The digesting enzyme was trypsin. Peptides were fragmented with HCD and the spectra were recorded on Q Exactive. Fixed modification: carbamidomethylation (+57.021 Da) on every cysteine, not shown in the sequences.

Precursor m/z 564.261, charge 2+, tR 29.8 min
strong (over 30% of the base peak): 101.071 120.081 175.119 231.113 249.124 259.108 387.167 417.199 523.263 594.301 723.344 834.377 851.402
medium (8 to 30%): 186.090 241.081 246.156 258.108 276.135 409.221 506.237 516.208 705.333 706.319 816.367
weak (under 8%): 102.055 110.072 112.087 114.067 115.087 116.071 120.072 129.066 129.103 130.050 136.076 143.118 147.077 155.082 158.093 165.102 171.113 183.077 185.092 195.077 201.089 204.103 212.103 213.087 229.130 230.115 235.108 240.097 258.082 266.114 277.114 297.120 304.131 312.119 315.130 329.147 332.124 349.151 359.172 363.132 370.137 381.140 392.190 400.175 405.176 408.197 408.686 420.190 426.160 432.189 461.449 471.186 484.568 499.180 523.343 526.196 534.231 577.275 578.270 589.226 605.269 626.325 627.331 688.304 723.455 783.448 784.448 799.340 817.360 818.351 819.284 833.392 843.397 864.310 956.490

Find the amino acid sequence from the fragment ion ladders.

Precursor m/z = 564.261, charge = 2+, neutral mass = 1126.507 Da.

y-ion series, C-terminus onward, starting at 19.018 (water plus a proton):
y1 175.119: +156.101 = R
y2 246.156: +71.037 = A
y3 409.221: +163.065 = Y
y4 523.263: +114.042 = N
y5 594.301: +71.038 = A
y6 723.344: +129.043 = E
y7 851.402: +128.058 = Q
Remaining mass between the last y ion and MH+: 276.11 = a gap (could be E + F, in either order)

Result: <276.11>QEANYAR, incomplete where a mass is shown.

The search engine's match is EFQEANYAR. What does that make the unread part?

The gap of 276.11 is EF, calculated 276.111.
Calculated mass 1126.504 Da; observed 1126.507 Da.

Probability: 99%
Identified fragments:
723.344,y6+
594.301,y5+
249.124,a2+
120.081,Imm-F
851.402,y7+
101.071,Imm-Q
417.199,y7-H2O++
523.263,y4+
387.167,b3-H2O+
259.108,b2-H2O+
175.119,y1+
834.377,y7-NH3+
409.221,y3+
246.156,y2+
276.135,int FQ
258.108,int QE
506.237,y4-NH3+
705.333,y6-H2O+
706.319,y6-NH3+
516.208,b4-H2O+
577.275,y5-NH3+
102.055,a1+
136.076,Imm-Y
240.097,int QE-H2O
392.190,y3-NH3+
833.392,y7-H2O+
349.151,int ANY
405.176,b3+
229.130,y2-NH3+
230.115,int QE-CO
329.147,int QEA
158.093,y1-NH3+
297.120,int EAN-H2O
315.130,int EAN
201.089,int EA
112.087,Imm-R-NH3
235.108,int YA
183.077,int EA-H2O
420.190,int ANYA